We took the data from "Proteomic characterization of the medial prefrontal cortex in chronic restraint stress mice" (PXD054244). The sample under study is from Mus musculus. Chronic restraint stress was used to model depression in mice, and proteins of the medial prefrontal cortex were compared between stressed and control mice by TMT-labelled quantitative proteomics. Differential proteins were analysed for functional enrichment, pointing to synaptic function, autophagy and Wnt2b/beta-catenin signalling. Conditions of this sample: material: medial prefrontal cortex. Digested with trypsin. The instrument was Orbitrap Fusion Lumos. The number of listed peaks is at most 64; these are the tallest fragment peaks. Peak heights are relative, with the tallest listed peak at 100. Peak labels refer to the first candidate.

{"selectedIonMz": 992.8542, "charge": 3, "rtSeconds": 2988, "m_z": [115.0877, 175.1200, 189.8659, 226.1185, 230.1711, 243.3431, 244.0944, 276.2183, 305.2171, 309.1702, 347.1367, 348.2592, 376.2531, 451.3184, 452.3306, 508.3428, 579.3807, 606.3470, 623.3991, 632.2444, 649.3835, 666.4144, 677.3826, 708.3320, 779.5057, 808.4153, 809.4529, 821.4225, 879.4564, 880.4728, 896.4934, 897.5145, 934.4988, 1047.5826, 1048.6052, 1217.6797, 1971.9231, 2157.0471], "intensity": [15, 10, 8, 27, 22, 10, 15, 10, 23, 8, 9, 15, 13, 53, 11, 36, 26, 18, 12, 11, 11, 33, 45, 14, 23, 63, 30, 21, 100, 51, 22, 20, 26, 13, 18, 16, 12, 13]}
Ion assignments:
226.12	internal-PQ
305.22	intact tag
348.26	a1
376.25	b1
451.32	y1
508.34	y2
579.38	y3
606.35	b3
649.38	y4-NH3
666.41	y4
677.38	b4
779.51	y5
808.42	b5
879.46	b6
Possible identities:
1. [TMTpro]-ATEAMAPQLSLDNC[Carbamidomethyl]YEVLSAGK[TMTpro], 0.90
PTMs: a TMTpro tag on the N-terminus, carbamidomethylation on C14 and a TMTpro tag on K22 | Matched intensity: 55% | Bond coverage: 10 of 21 | Source protein: Kelch repeat and BTB domain-containing protein 11 (Kbtbd11, Q8BNW9) | Protein's organism: Mus musculus | Stretches of unproven order: T2-E3, P7-V17